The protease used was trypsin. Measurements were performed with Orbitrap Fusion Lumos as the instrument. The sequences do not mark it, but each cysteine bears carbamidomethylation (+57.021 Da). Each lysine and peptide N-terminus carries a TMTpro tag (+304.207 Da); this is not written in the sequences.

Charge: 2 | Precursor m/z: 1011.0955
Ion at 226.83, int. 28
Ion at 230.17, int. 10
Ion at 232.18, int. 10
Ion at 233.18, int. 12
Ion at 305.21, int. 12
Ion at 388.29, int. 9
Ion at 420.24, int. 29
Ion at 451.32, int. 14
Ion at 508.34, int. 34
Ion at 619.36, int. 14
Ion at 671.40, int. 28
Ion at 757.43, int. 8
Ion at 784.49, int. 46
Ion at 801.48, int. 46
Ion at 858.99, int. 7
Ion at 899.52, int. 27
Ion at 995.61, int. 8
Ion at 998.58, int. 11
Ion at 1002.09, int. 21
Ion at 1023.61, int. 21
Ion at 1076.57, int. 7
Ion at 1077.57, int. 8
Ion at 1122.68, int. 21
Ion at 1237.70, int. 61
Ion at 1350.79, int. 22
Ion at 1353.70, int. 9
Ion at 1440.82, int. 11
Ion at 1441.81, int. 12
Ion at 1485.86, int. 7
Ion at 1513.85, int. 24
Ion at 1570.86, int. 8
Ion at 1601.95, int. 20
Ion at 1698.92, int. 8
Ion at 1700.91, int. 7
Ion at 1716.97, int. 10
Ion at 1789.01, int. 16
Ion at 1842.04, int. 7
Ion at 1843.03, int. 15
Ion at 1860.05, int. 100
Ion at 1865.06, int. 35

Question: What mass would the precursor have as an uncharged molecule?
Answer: 2020.176 Da = 2 × (m/z − 1.00728).

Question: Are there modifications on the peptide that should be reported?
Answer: No, there is none to report.

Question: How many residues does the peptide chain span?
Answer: 10 residues in total.

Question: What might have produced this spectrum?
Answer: DGNKVDLYGK
Reliability: very strong

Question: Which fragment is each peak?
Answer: tag ion (305.21) | b_1 (420.24) | y_1 (451.32) | y_2 (508.34) | b_6^2+ (619.36) | y_3 (671.40) | b_8^2+ (757.43) | y_4 (784.49) | y_9^2+ (801.48) | y_5 (899.52) | a_4 (995.61) | y_6 (998.58) | precursor-18^2+ (1002.09) | b_4 (1023.61) | b_5 (1122.68) | b_6 (1237.70) | b_7 (1350.79) | a_8 (1485.86) | b_8 (1513.85) | b_9 (1570.86) | y_9 (1601.95)

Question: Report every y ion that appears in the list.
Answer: y1, y2, y3, y4, y5, y6 and y9.

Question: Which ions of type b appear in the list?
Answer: b1, b4, b5, b6, b7, b8 and b9.

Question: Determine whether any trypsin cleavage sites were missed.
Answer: Missed cleavage count: 1; located after K4.

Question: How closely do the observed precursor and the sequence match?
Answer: A theoretical m/z of 1011.0960 puts the error at -0.5 ppm.